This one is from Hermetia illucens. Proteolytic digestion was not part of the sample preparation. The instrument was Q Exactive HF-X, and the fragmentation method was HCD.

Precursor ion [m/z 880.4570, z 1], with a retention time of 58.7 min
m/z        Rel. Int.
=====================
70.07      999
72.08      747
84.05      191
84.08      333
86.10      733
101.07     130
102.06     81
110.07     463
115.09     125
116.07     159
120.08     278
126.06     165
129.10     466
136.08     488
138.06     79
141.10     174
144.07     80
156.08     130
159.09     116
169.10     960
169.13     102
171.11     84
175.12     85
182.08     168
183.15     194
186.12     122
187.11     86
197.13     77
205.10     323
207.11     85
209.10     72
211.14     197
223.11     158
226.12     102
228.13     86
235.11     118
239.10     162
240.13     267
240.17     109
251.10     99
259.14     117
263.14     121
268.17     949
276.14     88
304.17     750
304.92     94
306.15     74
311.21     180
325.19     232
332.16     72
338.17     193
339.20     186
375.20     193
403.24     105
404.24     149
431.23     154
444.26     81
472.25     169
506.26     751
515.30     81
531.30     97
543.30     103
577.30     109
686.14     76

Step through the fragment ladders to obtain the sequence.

Precursor (1+) at m/z 880.4570: neutral mass 879.450 Da.

y fragments, read from the C-terminus, starting with one water and one proton (19.018):
y1 182.08: +163.06 = Y
y2 239.10: +57.02 = G
y3 338.17: +99.07 = V
y5 506.26: +168.09 = a gap, perhaps A + P
y6 577.30: +71.04 = A
From the last y ion to the intact peptide (MH+): 303.16 = a gap, perhaps F + R

b series, reading in from the N-terminus, initial value a proton (1.007):
b2 205.10: +204.09 = a gap, perhaps F + G
b3 304.17: +99.07 = V
b4 375.20: +71.03 = A
b5 472.25: +97.05 = P
b6 543.30: +71.05 = A
Delta mass, final b ion to full peptide (MH+ minus water): 319.15 = a gap, perhaps R + Y

From these steps alone: <204.09>VAPAVGY.

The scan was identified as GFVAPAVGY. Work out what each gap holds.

Gap 204.09 -> GF (204.090)
Whole peptide: calculated 879.449 Da, measured 879.450.

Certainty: near certain
Peaks accounted for:
70.07 imm(P)
268.17 internal-VAP
506.26 y5
304.17 b3
72.08 imm(V)
136.08 imm(Y)
205.10 b2
120.08 imm(F)
240.13 internal-APA
325.19 internal-PAVG
375.20 b4
338.17 y3
339.20 internal-VAPA
472.25 b5
182.08 y1
239.10 y2
577.30 y6
543.30 b6
228.13 internal-AVG
515.30 a6
444.26 a5